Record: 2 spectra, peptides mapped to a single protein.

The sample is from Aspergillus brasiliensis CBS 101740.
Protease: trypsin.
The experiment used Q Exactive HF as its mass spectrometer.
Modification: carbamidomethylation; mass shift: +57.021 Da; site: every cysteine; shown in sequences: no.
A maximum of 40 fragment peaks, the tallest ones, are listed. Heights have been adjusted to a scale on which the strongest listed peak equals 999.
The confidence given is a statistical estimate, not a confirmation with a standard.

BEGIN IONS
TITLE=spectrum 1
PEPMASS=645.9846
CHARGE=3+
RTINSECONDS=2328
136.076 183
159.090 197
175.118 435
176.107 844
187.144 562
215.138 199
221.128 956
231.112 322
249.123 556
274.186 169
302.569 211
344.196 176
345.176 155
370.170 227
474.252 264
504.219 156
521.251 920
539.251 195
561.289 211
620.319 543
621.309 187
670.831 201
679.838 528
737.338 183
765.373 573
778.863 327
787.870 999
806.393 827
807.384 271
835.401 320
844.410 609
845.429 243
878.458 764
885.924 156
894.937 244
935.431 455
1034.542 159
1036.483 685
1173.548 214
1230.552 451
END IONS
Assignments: 175.118 (y(1)) | 274.186 (y(2)) | 521.251 (y(4)) | 620.319 (y(5)) | 806.393 (y(6)) | 935.431 (y(7)) | 1036.483 (y(8)) | 1173.548 (y(9)) | 1230.552 (y(10)) | 679.838 (y(11)^2+) | 737.338 (y(12)^2+) | 787.870 (y(13)^2+) | 844.410 (y(14)^2+) | 894.937 (y(15)^2+) | 249.123 (b(2)) | 504.219 (y(4)-17) | 670.831 (y(11)-18^2+) | 778.863 (y(13)-18^2+) | 835.401 (y(14)-18^2+) | 885.924 (y(15)-18^2+) | 231.112 (b(2)-18) | 344.196 (b(3)-18) | 345.176 (b(6)-17^2+) | 221.128 (a(2)) | 187.144 (int TI-28) | 215.138 (int TI) | 159.090 (immonium W)
Potential peptides:
  FTITDKGHTEWVSCVR (0.99)

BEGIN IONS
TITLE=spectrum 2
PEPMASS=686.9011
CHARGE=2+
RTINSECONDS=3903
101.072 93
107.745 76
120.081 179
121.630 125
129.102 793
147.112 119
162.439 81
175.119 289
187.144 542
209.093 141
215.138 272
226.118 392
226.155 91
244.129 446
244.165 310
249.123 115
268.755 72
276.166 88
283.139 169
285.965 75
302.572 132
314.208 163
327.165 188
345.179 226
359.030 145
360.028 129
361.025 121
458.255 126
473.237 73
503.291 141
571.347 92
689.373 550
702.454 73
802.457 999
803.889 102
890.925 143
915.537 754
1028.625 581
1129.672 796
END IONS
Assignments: 175.119 (y(1)) | 276.166 (y(2)) | 503.291 (y(4)) | 689.373 (y(5)) | 802.457 (y(6)) | 915.537 (y(7)) | 1028.625 (y(8)) | 1129.672 (y(9)) | 244.129 (b(2)) | 345.179 (b(3)) | 458.255 (b(4)) | 571.347 (b(5)) | 226.118 (b(2)-18) | 327.165 (b(3)-18) | 187.144 (int TL-28) | 215.138 (int TL)
Potential peptides:
  DKTLIIWNLTR (0.99)

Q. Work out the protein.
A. Uncharacterized protein (ASPBRDRAFT_39823, A0A1L9USF9).

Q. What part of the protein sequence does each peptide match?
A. DKTLIIWNLTR (37-47), FTITDKGHTEWVSCVR (140-155).

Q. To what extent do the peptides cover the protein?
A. Of the 316 residues in the protein, the peptides cover 27, or 9%.